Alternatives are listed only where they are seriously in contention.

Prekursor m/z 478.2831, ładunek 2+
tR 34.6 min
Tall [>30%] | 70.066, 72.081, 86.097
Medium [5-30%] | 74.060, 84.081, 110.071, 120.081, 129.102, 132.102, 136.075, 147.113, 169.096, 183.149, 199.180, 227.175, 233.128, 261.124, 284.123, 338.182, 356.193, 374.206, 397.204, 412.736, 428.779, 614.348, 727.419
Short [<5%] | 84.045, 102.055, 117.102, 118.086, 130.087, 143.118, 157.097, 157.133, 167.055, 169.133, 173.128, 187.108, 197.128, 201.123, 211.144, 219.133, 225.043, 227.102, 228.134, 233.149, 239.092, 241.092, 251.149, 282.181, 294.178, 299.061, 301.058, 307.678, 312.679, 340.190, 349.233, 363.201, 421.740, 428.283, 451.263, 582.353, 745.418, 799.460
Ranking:
#1 IPYIIHTV, 98%
Mods: none; Formula: C47H74N10O11; Calculated monoisotopic mass: 954.5539 Da; Precursor mass error: -2.3 ppm; Explained intensity: 66%; Protein match: E3 ubiquitin-protein ligase UBR4 (UBR4, Q5T4S7); Neutral mass: 954.552 Da; Order taken from the database: none
Annotated peaks:
- imm P, 70.066
- imm V, 72.081
- imm T, 74.060
- imm L/I, 86.097
- imm H, 110.071
- y1, 118.086
- imm Y, 136.075
- a2, 183.149
- internal II-28, 199.180
- y2-18, 201.123
- b2, 211.144
- y2, 219.133
- internal II, 227.175
- internal PY-28, 233.128
- internal IH, 251.149
- internal PY, 261.124
- y3-18, 338.182
- y3, 356.193
- b3, 374.206
- y7-18^2, 412.736
- y7^2, 421.740
- y4-18, 451.263
- y5, 582.353
- y6-18, 727.419
- y6, 745.418

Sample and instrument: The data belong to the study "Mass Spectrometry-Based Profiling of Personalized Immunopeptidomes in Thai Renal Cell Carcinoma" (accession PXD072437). The biological material was derived from Homo sapiens. Tissue pulverised and lysed; HLA class I complexes immunopurified with W6/32 antibody on Protein G; peptides eluted in 10% acetic acid; offline RP-HPLC into 11 pooled fractions; nano LC-MS/MS on Q Exactive, label-free. The sample: material: kidney tumour tissue; clinical group: renal cell carcinoma; extract: HLA class I immunopeptides (W6/32 immunoprecipitation); fraction: 4. The peptides were measured without protease digestion. Tandem mass spectra were obtained on Q Exactive HF.